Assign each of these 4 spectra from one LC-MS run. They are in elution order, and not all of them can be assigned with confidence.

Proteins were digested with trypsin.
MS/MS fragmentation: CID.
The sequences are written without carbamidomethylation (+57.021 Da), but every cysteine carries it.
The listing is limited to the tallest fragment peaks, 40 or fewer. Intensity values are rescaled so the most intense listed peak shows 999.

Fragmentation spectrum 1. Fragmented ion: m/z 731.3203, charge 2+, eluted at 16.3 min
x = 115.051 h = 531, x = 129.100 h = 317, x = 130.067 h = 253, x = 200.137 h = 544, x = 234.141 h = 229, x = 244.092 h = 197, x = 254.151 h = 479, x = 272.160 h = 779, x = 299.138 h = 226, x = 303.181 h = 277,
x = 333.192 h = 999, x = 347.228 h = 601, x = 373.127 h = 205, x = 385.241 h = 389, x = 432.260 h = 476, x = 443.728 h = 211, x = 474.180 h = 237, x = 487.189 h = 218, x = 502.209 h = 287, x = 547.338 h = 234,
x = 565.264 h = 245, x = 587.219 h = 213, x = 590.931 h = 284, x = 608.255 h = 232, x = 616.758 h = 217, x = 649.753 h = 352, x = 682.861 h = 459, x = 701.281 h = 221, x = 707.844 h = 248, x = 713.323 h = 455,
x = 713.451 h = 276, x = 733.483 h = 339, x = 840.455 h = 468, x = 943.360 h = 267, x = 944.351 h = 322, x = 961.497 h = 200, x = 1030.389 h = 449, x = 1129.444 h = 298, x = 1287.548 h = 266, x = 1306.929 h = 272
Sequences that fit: unknown
Observed mass: 1460.626 Da

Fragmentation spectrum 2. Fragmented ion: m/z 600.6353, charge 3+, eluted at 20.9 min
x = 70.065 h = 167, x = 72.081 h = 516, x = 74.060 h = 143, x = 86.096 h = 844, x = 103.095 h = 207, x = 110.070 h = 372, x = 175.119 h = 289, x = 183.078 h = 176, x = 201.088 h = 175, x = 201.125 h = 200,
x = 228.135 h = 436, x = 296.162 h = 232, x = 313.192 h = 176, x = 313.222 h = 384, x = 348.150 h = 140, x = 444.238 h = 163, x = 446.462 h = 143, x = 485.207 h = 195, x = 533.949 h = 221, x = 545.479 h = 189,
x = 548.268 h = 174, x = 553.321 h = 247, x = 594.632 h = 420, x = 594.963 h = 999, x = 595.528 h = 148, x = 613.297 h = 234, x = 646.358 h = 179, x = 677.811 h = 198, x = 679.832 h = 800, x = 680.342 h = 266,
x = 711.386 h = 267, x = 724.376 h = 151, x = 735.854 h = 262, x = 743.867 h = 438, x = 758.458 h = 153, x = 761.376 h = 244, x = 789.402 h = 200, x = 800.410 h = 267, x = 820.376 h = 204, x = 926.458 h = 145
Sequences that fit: {"EALQPIHDLADEAISR plus a sodium ion in place of a proton (+21.982 Da), site not determined": 0.40}
Observed mass: 1798.884 Da
Ions assigned:
x = 70.065 h = 167 id = Imm-P, x = 72.081 h = 516 id = none, x = 74.060 h = 143 id = none, x = 86.096 h = 844 id = Imm-L/I, x = 103.095 h = 207 id = none, x = 110.070 h = 372 id = Imm-H, x = 175.119 h = 289 id = y1, x = 183.078 h = 176 id = b2-H2O, x = 201.088 h = 175 id = b2, x = 201.125 h = 200 id = int IS,
x = 228.135 h = 436 id = none, x = 296.162 h = 232 id = b3-H2O, x = 313.192 h = 176 id = none, x = 313.222 h = 384 id = none, x = 348.150 h = 140 id = none, x = 444.238 h = 163 id = none, x = 446.462 h = 143 id = none, x = 485.207 h = 195 id = none, x = 533.949 h = 221 id = none, x = 545.479 h = 189 id = none,
x = 548.268 h = 174 id = none, x = 553.321 h = 247 id = none, x = 594.632 h = 420 id = precursor-H2O^3, x = 594.963 h = 999 id = precursor-NH3^3, x = 595.528 h = 148 id = none, x = 613.297 h = 234 id = b11^2, x = 646.358 h = 179 id = none, x = 677.811 h = 198 id = b12^2, x = 679.832 h = 800 id = y12^2, x = 680.342 h = 266 id = none,
x = 711.386 h = 267 id = none, x = 724.376 h = 151 id = none, x = 735.854 h = 262 id = none, x = 743.867 h = 438 id = y13^2, x = 758.458 h = 153 id = none, x = 761.376 h = 244 id = y7, x = 789.402 h = 200 id = none, x = 800.410 h = 267 id = y14^2, x = 820.376 h = 204 id = none, x = 926.458 h = 145 id = none

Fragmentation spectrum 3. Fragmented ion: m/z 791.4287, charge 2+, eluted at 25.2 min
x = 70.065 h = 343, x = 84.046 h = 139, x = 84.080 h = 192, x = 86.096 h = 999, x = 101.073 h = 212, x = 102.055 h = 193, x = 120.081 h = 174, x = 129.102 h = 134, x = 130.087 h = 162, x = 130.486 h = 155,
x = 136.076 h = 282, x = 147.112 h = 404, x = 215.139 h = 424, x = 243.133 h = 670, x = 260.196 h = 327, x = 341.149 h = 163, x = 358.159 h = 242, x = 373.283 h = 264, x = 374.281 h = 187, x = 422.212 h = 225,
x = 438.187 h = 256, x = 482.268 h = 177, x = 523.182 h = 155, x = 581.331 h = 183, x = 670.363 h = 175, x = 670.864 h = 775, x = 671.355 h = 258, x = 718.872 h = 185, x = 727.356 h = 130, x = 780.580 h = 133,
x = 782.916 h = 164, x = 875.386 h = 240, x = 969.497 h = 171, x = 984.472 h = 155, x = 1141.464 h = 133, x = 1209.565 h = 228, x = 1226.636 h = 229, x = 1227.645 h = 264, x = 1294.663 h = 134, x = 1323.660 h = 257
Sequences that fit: {"LEISGLPENAYLLK plus a sodium ion in place of a proton (+21.982 Da), site not determined": 0.40}
Observed mass: 1580.843 Da
Ions assigned:
x = 70.065 h = 343 id = Imm-P, x = 84.046 h = 139 id = Imm-E-H2O, x = 84.080 h = 192 id = Imm-K-NH3, x = 86.096 h = 999 id = Imm-L/I, x = 101.073 h = 212 id = none, x = 102.055 h = 193 id = Imm-E, x = 120.081 h = 174 id = none, x = 129.102 h = 134 id = y1-H2O, x = 130.087 h = 162 id = y1-NH3, x = 130.486 h = 155 id = none,
x = 136.076 h = 282 id = Imm-Y, x = 147.112 h = 404 id = y1, x = 215.139 h = 424 id = a2, x = 243.133 h = 670 id = b2, x = 260.196 h = 327 id = y2, x = 341.149 h = 163 id = none, x = 358.159 h = 242 id = none, x = 373.283 h = 264 id = y3, x = 374.281 h = 187 id = none, x = 422.212 h = 225 id = none,
x = 438.187 h = 256 id = none, x = 482.268 h = 177 id = none, x = 523.182 h = 155 id = none, x = 581.331 h = 183 id = none, x = 670.363 h = 175 id = y12^2, x = 670.864 h = 775 id = none, x = 671.355 h = 258 id = none, x = 718.872 h = 185 id = none, x = 727.356 h = 130 id = none, x = 780.580 h = 133 id = none,
x = 782.916 h = 164 id = precursor-NH3^2, x = 875.386 h = 240 id = none, x = 969.497 h = 171 id = y8, x = 984.472 h = 155 id = none, x = 1141.464 h = 133 id = none, x = 1209.565 h = 228 id = b11, x = 1226.636 h = 229 id = y11, x = 1227.645 h = 264 id = y11 M+1, x = 1294.663 h = 134 id = none, x = 1323.660 h = 257 id = none

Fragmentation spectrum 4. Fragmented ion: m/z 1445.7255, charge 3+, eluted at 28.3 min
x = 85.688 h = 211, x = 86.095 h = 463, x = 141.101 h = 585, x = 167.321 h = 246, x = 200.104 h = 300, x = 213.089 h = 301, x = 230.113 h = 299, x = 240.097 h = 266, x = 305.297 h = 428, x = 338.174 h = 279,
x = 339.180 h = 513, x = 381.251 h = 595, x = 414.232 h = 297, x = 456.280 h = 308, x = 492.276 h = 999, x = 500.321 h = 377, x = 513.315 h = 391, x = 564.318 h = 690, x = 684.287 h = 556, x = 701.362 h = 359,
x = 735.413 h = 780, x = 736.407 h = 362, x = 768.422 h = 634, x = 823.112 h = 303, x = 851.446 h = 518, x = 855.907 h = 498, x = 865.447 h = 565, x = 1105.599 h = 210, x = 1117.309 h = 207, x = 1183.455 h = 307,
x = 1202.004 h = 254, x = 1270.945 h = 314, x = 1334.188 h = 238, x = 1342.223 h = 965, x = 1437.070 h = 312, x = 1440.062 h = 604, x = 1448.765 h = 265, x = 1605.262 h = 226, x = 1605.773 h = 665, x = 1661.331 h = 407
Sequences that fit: unidentified
Observed mass: 4334.155 Da